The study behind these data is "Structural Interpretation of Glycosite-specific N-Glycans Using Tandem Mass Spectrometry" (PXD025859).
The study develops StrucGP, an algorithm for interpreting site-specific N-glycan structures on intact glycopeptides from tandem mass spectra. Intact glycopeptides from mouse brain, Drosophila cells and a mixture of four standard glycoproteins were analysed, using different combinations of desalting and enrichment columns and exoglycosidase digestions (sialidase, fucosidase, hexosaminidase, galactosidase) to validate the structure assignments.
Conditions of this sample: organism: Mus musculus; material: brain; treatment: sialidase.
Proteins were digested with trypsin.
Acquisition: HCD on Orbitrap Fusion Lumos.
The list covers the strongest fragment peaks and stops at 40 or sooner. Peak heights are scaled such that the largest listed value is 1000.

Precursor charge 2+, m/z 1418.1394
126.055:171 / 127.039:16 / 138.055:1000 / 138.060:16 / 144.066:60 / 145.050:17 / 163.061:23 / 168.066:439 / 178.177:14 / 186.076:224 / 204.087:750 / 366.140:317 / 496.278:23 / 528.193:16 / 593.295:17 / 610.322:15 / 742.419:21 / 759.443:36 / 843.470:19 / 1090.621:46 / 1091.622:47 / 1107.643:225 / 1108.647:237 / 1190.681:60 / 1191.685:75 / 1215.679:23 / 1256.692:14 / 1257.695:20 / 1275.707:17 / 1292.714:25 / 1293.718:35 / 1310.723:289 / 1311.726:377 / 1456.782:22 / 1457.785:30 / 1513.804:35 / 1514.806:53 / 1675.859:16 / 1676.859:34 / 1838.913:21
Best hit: VLTLAN[Glycan:HexNAc3Hex6Fuc1]FTTK, very likely, 90%
Modifications: an N-glycan of composition HexNAc3Hex6Fuc1 on N6 | Molecular formula: C117H195N15O64 | Theoretical neutral mass: 2834.2465 Da | Precursor mass error: +6.2 ppm | Intensity explained: 86% | Cleavages seen: 3 of 9 | Organism: Mus musculus | Measured neutral mass: 2834.264 Da
Peak assignments:
- y4, 496.278
- y5, 610.322
- b7, 759.443
- y5-17, 593.295
- b7-17, 742.419
- b8-17, 843.470
- HexNAc fragment oxonium, 138.055
- HexNAc fragment oxonium, 144.066
- HexNAc-2H2O oxonium, 168.066
- HexNAc-H2O oxonium, 186.076
- HexNAc oxonium, 204.087
- HexHexNAc oxonium, 366.140
- Hex2HexNAc oxonium, 528.193
- Y0, 1107.643
- Y1, 1310.723
- Y1+Fuc, 1456.782
- Y2, 1513.804
- Y3, 1675.859
- Y0 13C, 1108.647
- Y1 13C, 1311.726
- Y1+Fuc 13C, 1457.785
- Y2 13C, 1514.806